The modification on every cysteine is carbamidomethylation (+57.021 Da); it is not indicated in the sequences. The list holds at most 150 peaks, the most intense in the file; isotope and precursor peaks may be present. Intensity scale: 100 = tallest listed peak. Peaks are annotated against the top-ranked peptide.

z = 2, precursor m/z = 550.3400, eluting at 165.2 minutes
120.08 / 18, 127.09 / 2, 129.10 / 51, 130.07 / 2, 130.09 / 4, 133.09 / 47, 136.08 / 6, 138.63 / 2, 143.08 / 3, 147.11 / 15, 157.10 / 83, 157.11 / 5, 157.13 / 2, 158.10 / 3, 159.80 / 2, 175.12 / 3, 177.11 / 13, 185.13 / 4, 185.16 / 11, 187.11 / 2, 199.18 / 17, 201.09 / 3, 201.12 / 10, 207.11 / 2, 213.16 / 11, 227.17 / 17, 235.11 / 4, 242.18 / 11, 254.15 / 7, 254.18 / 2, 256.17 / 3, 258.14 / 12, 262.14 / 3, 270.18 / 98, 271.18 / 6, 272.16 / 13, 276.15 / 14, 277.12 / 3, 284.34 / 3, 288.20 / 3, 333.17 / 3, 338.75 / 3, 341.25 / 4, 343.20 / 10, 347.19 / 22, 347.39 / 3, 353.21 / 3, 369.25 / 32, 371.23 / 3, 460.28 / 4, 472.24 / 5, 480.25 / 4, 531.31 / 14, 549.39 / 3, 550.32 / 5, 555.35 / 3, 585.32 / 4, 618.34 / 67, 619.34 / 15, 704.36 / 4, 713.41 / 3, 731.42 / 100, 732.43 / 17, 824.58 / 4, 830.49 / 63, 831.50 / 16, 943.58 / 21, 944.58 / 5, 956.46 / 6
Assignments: 147.11 y1 +K, 276.15 y2 +E, 347.19 y3 +A, 460.28 y4 +L, 531.31 y5 +A, 618.34 y6 +S, 731.42 y7 +L, 830.49 y8 +V, 943.58 y9 +L, 157.10 b1 +[+43.0058]-L, 270.18 b2 +L, 369.25 b3 +V, 130.09 y1-17, 258.14 y2-18, 713.41 y7-18, 129.10 a1, 242.18 a2, 341.25 a3, 157.13 int. AL-28, 185.13 int. AL, 185.16 int. LV-28, 201.09 int. AE, 201.12 int. LS, 213.16 int. LV, 254.15 int. LSA-18, 256.17 int. ALA, 272.16 int. LSA, 343.20 int. SALA, 371.23 int. VLSA, 158.10 b1 iso1, 271.18 b2 iso1, 619.34 y6 iso1, 732.43 y7 iso1, 831.50 y8 iso1, 944.58 y9 iso1
Best match: [+43.0058]-LLVLSALAEK
How sure: firm
Next best: nothing close
Calculated mass: 1098.6649 Da; Error: +0.5 ppm; Share of listed intensity explained: 78%; Backbone bonds with an ion: 9 of 9; Protein's organism: Homo sapiens; Measured neutral mass: 1098.665 Da; Order not fixed by the main ion series: none

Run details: Sample from Homo sapiens. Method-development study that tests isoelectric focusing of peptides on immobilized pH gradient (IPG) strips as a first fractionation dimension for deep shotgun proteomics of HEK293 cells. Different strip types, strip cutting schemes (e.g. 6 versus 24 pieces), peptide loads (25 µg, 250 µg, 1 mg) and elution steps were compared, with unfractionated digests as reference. The peptides result from digestion with trypsin. The experiment used HCD for fragmentation.